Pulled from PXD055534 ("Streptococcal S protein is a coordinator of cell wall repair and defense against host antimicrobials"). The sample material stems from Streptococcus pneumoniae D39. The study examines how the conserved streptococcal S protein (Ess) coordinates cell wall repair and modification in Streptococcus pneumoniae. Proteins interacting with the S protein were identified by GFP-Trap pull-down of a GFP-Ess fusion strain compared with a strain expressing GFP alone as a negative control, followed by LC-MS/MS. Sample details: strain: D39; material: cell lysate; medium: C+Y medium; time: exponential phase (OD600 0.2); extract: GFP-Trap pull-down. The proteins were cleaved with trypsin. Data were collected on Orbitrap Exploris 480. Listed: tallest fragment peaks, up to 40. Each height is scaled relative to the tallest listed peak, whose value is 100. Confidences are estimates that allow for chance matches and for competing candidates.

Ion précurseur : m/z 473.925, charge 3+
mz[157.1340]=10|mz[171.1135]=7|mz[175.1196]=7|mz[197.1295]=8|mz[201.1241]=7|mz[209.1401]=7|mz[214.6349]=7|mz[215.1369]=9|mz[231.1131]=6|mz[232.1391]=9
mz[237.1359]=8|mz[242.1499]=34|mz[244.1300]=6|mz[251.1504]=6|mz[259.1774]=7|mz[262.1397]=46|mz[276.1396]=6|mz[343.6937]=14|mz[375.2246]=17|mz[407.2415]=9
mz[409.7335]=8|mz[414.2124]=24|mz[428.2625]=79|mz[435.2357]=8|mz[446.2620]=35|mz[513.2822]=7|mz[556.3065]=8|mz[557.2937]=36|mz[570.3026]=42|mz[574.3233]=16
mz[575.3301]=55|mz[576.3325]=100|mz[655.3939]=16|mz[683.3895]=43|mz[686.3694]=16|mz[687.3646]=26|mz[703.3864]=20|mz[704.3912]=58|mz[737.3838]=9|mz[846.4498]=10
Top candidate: YIHVGLYQAIDK
Chance of being right: 0.99
Alternative assignments: none close
Molecular formula: C67H102N16O18 | Bond coverage: 8 of 11 | Source protein: Ribosome maturation factor RimP (rimP, Q04LW4) | Protein's organism: Streptococcus pneumoniae | Observed mass: 1418.753 Da | Order not shown by the fragments: Y1-H3, D11-K12
Peaks accounted for:
| m/z | ion |
|---|---|
| 244.1300 | y2-H2O |
| 262.1397 | y2 |
| 375.2246 | y3 |
| 407.2415 | int(IHVG) |
| 414.2124 | b3 |
| 446.2620 | y4 |
| 513.2822 | b4 |
| 556.3065 | y5-H2O |
| 557.2937 | y5-NH3 |
| 570.3026 | b5 |
| 574.3233 | y5 |
| 655.3939 | a6 |
| 683.3895 | b6 |
| 737.3838 | y6 |
| 846.4498 | b7 |